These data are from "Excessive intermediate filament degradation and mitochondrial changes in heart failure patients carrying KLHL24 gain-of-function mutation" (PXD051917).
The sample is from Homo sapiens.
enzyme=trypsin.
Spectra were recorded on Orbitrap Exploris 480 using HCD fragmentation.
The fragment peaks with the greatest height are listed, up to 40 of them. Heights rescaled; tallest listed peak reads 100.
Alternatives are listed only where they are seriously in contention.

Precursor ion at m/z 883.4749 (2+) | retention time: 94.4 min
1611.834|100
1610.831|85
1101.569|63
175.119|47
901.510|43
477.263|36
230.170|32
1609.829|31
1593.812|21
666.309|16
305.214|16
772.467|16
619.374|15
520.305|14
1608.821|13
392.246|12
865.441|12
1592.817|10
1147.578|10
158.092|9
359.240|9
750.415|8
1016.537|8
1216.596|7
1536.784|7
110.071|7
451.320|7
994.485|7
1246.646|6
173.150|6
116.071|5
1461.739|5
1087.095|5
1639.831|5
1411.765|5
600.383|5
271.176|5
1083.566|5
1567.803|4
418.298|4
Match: [TMTpro]-SQVMDEATALQLR [0.99]
Molecular formula: C68[13C]7H129N19[15N]2O25S
Calculated monoisotopic mass: 1764.9365 Da
Mass error: -0.7 ppm
From protein: Plectin (PLEC, Q15149)
Position in protein: 4037-4049
Organism: Homo sapiens
Order not shown by the fragments: A7-T8, A9-L12
Labelled peaks:
158.092: y1-NH3
175.119: y1
271.176: y2-NH3
305.214: whole tag
392.246: b1
520.305: b2
600.383: y5
619.374: b3
750.415: b4
772.467: y7
865.441: b5
901.510: y8
994.485: b6
1016.537: y9
1147.578: y10
1246.646: y11